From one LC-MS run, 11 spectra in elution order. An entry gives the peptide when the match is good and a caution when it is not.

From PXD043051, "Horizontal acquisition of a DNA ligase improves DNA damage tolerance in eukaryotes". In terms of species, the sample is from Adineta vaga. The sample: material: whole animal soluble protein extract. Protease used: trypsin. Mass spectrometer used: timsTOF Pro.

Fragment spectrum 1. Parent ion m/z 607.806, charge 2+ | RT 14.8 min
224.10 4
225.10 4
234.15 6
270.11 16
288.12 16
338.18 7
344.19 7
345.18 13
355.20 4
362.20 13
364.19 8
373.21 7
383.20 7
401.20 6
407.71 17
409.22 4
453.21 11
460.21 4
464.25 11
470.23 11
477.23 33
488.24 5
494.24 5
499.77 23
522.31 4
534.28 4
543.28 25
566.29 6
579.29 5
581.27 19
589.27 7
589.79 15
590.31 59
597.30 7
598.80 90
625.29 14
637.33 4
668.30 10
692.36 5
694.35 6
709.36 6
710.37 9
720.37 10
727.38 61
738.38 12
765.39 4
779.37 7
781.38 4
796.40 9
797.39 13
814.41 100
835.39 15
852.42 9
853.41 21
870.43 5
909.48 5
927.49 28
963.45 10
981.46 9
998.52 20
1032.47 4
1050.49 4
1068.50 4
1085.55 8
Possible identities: no reliable match

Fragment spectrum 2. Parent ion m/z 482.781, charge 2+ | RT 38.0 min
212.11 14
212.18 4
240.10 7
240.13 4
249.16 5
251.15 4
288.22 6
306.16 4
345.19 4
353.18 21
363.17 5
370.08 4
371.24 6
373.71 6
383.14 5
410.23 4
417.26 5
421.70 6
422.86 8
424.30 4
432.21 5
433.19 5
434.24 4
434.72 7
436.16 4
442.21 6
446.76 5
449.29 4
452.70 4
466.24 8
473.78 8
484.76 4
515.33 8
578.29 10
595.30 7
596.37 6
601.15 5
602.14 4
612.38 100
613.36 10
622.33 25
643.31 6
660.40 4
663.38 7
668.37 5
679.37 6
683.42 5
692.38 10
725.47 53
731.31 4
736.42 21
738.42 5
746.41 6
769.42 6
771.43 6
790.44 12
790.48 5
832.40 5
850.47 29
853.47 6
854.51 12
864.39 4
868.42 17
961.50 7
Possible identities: {"QE[Dehydrated]LPQLVR": "likely"}
Interpreted peaks: 240.10 -> b2, 353.18 -> b3, 473.78 -> precursor-H2O^2, 515.33 -> y4, 578.29 -> b5, 612.38 -> y5, 725.47 -> y6, 790.44 -> b7

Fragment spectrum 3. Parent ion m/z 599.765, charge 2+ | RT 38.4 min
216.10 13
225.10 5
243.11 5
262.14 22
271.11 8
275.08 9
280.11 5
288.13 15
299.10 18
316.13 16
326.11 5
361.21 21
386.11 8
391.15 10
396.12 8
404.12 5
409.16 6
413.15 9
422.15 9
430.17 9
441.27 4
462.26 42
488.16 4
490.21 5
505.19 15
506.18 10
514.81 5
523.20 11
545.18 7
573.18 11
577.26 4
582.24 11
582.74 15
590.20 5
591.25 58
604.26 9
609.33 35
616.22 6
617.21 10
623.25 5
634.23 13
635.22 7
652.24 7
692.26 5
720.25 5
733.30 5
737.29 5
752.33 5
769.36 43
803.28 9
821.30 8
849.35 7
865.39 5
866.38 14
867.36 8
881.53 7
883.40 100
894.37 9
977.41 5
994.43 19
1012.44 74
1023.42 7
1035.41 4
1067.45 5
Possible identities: {"WENC[Carbamidomethyl]FTVDK": "likely"}
Interpreted peaks: 262.14 -> y2, 275.08 -> internal-NC[Carbamidomethyl], 288.13 -> a2, 316.13 -> b2, 361.21 -> y3, 386.11 -> internal-ENC[Carbamidomethyl]-H2O, 391.15 -> internal-C[Carbamidomethyl]FT-H2O, 404.12 -> internal-ENC[Carbamidomethyl], 409.16 -> internal-C[Carbamidomethyl]FT, 413.15 -> b3-NH3, 422.15 -> internal-NC[Carbamidomethyl]F, 430.17 -> b3, 462.26 -> y4, 523.20 -> internal-NC[Carbamidomethyl]FT, 573.18 -> b4-NH3, 590.20 -> b4, 591.25 -> precursor-NH3^2, 609.33 -> y5, 720.25 -> b5-NH3, 752.33 -> y6-NH3, 769.36 -> y6, 821.30 -> b6-NH3, 865.39 -> y7-H2O, 866.38 -> y7-NH3, 883.40 -> y7, 994.43 -> y8-H2O, 1012.44 -> y8

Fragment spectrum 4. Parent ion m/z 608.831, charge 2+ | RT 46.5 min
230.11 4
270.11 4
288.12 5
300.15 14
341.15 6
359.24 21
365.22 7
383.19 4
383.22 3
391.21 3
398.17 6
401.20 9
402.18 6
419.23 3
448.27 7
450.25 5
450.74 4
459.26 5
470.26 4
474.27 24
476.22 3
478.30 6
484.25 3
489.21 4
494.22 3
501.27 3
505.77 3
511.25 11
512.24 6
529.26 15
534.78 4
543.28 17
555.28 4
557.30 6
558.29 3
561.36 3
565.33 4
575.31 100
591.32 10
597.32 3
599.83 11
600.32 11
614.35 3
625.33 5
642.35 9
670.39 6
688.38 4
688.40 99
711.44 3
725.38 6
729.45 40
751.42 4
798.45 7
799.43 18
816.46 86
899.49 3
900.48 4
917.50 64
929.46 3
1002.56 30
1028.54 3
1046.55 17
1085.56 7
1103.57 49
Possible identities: {"IGETQLTDALR": "likely"}
Interpreted peaks: 230.11 -> internal-TQ, 270.11 -> internal-GET-H2O, 288.12 -> internal-GET, 300.15 -> b3, 359.24 -> y3, 383.19 -> b4-H2O, 401.20 -> b4, 450.25 -> y8-H2O^2, 450.74 -> y8-NH3^2, 459.26 -> y8^2, 474.27 -> y4, 501.27 -> a5, 511.25 -> b5-H2O, 512.24 -> b5-NH3, 529.26 -> b5, 543.28 -> y10-H2O^2, 557.30 -> y5-H2O, 558.29 -> y5-NH3, 575.31 -> y5, 599.83 -> precursor-H2O^2, 600.32 -> precursor-NH3^2, 614.35 -> a6, 625.33 -> b6-NH3, 642.35 -> b6, 670.39 -> y6-H2O, 688.40 -> y6, 725.38 -> b7-H2O, 798.45 -> y7-H2O, 799.43 -> y7-NH3, 816.46 -> y7, 899.49 -> y8-H2O, 900.48 -> y8-NH3, 917.50 -> y8, 929.46 -> b9, 1028.54 -> y9-H2O, 1046.55 -> y9, 1085.56 -> y10-H2O, 1103.57 -> y10

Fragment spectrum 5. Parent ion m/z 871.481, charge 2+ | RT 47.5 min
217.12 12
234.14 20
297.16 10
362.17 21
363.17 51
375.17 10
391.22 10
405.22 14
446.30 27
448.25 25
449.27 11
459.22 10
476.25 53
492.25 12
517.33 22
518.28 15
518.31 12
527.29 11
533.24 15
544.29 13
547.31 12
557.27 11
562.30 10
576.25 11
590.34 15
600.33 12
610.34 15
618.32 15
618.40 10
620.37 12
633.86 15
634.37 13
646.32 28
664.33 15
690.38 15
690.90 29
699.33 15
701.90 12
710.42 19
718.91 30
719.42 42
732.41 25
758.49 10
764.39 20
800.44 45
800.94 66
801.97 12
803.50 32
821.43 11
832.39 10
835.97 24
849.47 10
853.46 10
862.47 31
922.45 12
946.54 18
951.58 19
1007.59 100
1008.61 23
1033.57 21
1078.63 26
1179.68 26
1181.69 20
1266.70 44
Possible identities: {"AAYGLSTNGFK[Methyl]TAVISK": "likely"}
Interpreted peaks: 217.12 -> y2-NH3, 234.14 -> y2, 363.17 -> b4, 405.22 -> internal-AYGL, 446.30 -> y4, 448.25 -> a5, 476.25 -> b5, 517.33 -> y5, 590.34 -> y11^2, 633.86 -> y12^2, 646.32 -> b7-H2O, 664.33 -> b7, 718.91 -> y14^2, 800.44 -> y15^2, 800.94 -> y15^2+i, 835.97 -> y16^2, 862.47 -> precursor-H2O^2, 1078.63 -> y10, 1179.68 -> y11, 1266.70 -> y12

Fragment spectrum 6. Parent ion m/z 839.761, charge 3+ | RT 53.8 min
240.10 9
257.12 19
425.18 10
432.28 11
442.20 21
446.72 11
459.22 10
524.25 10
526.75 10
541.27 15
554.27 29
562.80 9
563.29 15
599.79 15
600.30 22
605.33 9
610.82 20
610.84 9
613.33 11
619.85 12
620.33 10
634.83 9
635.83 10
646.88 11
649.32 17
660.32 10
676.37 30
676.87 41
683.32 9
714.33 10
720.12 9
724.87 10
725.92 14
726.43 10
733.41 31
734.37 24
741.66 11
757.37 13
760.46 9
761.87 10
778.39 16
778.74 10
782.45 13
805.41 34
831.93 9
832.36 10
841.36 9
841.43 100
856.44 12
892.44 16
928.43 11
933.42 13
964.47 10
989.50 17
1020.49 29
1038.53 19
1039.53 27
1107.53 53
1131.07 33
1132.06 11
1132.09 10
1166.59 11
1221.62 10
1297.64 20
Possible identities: {"NAANAVGDKIN[Deamidated]EVISGSSAEANKEK": "probable"}
Interpreted peaks: 240.10 -> b3-NH3, 425.18 -> b5-NH3, 442.20 -> b5, 524.25 -> b6-NH3, 526.75 -> b11-NH3^2, 541.27 -> b6, 554.27 -> y11^2, 599.79 -> b12^2, 649.32 -> b13^2, 724.87 -> y14^2, 1020.49 -> y10, 1038.53 -> y20^2, 1107.53 -> y11, 1131.07 -> y22^2, 1166.59 -> y23^2, 1297.64 -> b13

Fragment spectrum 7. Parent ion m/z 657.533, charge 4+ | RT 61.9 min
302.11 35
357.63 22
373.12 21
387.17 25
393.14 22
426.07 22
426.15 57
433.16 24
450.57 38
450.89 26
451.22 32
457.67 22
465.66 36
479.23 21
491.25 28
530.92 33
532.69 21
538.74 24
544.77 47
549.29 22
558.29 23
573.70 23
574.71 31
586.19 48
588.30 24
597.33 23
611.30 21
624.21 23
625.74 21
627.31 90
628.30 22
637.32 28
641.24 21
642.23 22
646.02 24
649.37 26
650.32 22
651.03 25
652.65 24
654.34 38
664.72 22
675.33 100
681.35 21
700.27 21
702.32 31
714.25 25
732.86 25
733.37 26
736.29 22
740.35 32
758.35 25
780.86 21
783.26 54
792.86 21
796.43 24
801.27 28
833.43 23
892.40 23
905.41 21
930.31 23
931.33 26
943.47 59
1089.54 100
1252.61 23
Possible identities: {"C[Carbamidomethyl]AH[Carbamidomethyl]C[Carbamidomethyl]QSEFSNPYFLAMHIDDK": "possible", "[Carbamidomethyl]-C[Carbamidomethyl]AHC[Carbamidomethyl]QSEFSNPYFLAMHIDDK": "unlikely"}
Localization is not certain.
Interpreted peaks for the leading candidate: 357.63 -> b5^2, 426.15 -> b3, 465.66 -> b7^2, 573.70 -> b9-H2O^2, 586.19 -> b4, 627.31 -> y5, 675.33 -> y11^2, 714.25 -> b5, 740.35 -> y6-H2O, 758.35 -> y6, 783.26 -> b6-H2O, 801.27 -> b6, 905.41 -> y15-NH3^2, 930.31 -> b7, 1089.54 -> y9, 1252.61 -> y10

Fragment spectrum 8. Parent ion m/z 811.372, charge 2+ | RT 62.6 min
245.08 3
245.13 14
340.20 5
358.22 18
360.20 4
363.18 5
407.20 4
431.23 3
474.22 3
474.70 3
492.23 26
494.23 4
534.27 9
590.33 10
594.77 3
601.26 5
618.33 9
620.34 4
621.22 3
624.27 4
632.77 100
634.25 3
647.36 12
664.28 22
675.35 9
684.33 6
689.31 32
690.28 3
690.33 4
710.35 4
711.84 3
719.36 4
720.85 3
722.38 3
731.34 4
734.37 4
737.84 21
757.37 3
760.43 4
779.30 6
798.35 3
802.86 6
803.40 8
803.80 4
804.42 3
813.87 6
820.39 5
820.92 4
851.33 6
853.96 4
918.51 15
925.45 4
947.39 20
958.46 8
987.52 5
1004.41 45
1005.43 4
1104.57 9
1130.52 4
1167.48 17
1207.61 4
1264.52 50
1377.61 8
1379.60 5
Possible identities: {"FPLP[Oxidation]FGPADGDEGMR": "unlikely"}
Interpreted peaks: 245.08 -> internal-DE, 245.13 -> b2, 340.20 -> b3-H2O, 358.22 -> b3, 363.18 -> y3, 431.23 -> internal-LP[Oxidation]FG, 474.22 -> y4-H2O, 492.23 -> y4, 590.33 -> a5, 601.26 -> internal-P[Oxidation]FGPAD, 618.33 -> b5, 624.27 -> y12-NH3^2, 632.77 -> y12^2, 647.36 -> a6, 664.28 -> y6, 675.35 -> b6, 689.31 -> y13^2, 737.84 -> y14^2, 779.30 -> y7, 802.86 -> precursor-NH3^2, 947.39 -> y9, 958.46 -> b9, 1004.41 -> y10, 1130.52 -> b11, 1264.52 -> y12, 1377.61 -> y13

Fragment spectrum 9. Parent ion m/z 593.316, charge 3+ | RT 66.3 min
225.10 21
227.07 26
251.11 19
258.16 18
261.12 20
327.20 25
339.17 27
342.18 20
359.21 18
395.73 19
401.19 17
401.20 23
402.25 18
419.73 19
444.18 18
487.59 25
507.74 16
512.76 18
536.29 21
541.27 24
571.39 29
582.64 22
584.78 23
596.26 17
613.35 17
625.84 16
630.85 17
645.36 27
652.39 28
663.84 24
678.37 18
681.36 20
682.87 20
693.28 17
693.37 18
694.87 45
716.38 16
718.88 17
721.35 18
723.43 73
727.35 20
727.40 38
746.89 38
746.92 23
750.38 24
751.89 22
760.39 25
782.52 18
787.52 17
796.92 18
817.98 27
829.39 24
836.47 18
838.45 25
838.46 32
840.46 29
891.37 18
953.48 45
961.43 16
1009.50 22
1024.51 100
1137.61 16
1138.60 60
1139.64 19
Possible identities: {"WVNQLLADDAHLNLR": "confident"}
Specificity: one end was not made by the enzyme
Interpreted peaks: 258.16 -> a2, 402.25 -> y3, 419.73 -> y7^2, 512.76 -> y9^2, 625.84 -> y11^2, 652.39 -> y5, 681.36 -> y12-NH3^2, 723.43 -> y6, 746.89 -> y13^2, 838.45 -> y7, 953.48 -> y8, 1024.51 -> y9, 1137.61 -> y10

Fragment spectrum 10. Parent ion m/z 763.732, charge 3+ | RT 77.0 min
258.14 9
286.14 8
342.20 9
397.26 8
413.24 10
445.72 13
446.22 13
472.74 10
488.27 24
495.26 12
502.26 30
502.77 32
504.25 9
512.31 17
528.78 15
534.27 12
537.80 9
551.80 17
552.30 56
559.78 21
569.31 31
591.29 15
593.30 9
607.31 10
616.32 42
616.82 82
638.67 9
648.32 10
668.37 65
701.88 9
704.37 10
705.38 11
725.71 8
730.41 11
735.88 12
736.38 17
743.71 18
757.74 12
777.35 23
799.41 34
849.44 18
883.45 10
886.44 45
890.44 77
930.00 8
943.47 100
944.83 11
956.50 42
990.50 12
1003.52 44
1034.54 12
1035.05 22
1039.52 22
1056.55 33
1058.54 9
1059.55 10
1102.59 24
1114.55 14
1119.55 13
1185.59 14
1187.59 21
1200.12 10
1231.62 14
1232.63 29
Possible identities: unidentified

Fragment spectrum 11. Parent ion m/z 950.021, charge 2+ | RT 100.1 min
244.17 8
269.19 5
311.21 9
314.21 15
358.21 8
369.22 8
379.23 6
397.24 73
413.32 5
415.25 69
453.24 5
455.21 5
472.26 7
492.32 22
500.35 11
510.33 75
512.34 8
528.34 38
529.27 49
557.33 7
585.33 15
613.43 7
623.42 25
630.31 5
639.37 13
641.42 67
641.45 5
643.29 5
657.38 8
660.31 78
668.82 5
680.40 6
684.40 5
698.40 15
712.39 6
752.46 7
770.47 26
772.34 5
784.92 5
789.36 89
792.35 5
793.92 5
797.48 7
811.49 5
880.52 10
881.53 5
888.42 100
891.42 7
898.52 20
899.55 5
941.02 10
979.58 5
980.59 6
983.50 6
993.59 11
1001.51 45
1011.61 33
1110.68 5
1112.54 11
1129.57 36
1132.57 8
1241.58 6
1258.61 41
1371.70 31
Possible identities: {"LLLSTIEQLEQT[Dehydrated]WQSK": "unlikely"}
Interpreted peaks: 314.21 -> internal-LLS, 415.25 -> internal-LLST, 500.35 -> a5, 510.33 -> b5-H2O, 528.34 -> b5, 613.43 -> a6, 623.42 -> b6-H2O, 641.42 -> b6, 752.46 -> b7-H2O, 770.47 -> b7, 880.52 -> b8-H2O, 888.42 -> y7, 898.52 -> b8, 941.02 -> precursor-H2O^2, 983.50 -> y8-H2O, 993.59 -> b9-H2O, 1001.51 -> y8, 1011.61 -> b9, 1112.54 -> y9-NH3, 1129.57 -> y9, 1241.58 -> y10-NH3, 1258.61 -> y10, 1371.70 -> y11